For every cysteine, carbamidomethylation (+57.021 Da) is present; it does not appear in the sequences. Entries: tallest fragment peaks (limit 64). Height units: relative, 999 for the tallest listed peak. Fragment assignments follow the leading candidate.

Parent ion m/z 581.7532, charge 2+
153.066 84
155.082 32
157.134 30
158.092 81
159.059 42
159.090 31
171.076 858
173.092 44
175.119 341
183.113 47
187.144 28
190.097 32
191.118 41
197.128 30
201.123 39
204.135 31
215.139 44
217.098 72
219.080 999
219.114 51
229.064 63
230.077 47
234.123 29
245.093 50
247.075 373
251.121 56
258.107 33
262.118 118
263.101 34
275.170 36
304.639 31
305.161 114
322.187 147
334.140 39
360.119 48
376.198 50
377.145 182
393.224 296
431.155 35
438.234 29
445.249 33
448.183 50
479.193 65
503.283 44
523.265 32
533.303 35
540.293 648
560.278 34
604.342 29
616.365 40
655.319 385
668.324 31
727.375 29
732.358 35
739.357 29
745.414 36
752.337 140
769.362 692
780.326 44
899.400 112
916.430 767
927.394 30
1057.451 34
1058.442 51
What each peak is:
175.119: y1
322.187: y2
393.224: y3
540.293: y4
655.319: y5
769.362: y6
916.430: y7
247.075: b2
158.092: y1-NH3
305.161: y2-NH3
376.198: y3-NH3
523.265: y4-NH3
752.337: y6-NH3
899.400: y7-NH3
229.064: b2-H2O
219.080: a2
191.118: internal-FA-CO
219.114: internal-FA
230.077: internal-ND
234.123: internal-FN-CO
262.118: internal-FN
263.101: internal-DF
334.140: internal-DFA
377.145: internal-FND
448.183: internal-NDFA
Best match: DMFNDFAFR (confidence 99%)
Modifications: none
Theoretical neutral mass: 1161.4913 Da
Matched intensity: 71%
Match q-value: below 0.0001
Measured neutral mass: 1161.492 Da

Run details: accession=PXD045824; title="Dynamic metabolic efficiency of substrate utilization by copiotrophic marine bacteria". The study covers Alteromonas macleodii and Ruegeria pomeroyi DSS-3. Conditions of this sample: strain: DSS-3; material: cells; medium: glucose + acetate. Proteins were proteolysed with trypsin. Data acquired on Orbitrap Fusion.